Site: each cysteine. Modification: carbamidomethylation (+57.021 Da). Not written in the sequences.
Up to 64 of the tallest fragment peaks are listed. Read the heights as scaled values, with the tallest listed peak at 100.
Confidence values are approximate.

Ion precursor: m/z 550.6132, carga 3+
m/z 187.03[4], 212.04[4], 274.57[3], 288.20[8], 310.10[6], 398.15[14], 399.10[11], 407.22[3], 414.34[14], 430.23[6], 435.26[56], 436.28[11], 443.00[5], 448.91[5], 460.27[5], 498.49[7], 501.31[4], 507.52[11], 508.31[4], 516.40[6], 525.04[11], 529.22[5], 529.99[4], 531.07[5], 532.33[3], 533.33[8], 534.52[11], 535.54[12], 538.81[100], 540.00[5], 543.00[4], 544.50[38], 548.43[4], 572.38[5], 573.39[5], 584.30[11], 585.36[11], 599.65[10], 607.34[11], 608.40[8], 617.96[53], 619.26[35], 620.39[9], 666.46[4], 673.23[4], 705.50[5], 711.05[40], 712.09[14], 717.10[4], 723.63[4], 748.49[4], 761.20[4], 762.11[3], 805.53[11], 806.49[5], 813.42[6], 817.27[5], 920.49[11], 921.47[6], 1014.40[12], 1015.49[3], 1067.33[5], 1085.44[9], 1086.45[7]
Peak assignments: 288.20 (y2 +LR), 435.26 (y3 +F), 548.43 (y4 +L), 619.26 (y5 +A), 748.49 (y6 +E), 805.53 (y7 +G), 920.49 (y8 +D), 525.04 (y9++ +K), 617.96 (y10++ +W), 711.05 (y12++ +GE), 212.04 (b2-H2O), 398.15 (b4-H2O), 584.30 (b5-H2O), 585.36 (b5-NH3), 414.34 (b7-H2O++), 1014.40 (b9-NH3), 507.52 (b9-H2O++), 1085.44 (b10-NH3), 599.65 (b11-H2O++ or b11-NH3++), 544.50 (precursor-H2O+++), 436.28 (y3 iso1), 620.39 (y5 iso1), 806.49 (y7 iso1), 921.47 (y8 iso1), 1015.49 (b9-NH3 iso1), 1086.45 (b10-NH3 iso1)
Top candidate: QTGEWKDGEALFLR
Reliability: very strong, 99%
Close rivals: none found
Modified residues: none
Formula: C74H112N20O23
Precursor error: -1.9 ppm
Explained intensity: 57%
Bond coverage: 10 of 13
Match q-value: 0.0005
Organism: Mycobacterium tuberculosis

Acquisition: Organism: Mycobacterium tuberculosis variant bovis BCG. Sample details: strain: BCG; material: membrane vesicles; extract: SDS-PAGE in-gel tryptic digest. Proteins were digested with trypsin. The experiment used LTQ Orbitrap Velos Pro as its mass spectrometer. Fragments were measured at unit resolution, so match them within 0.5 m/z.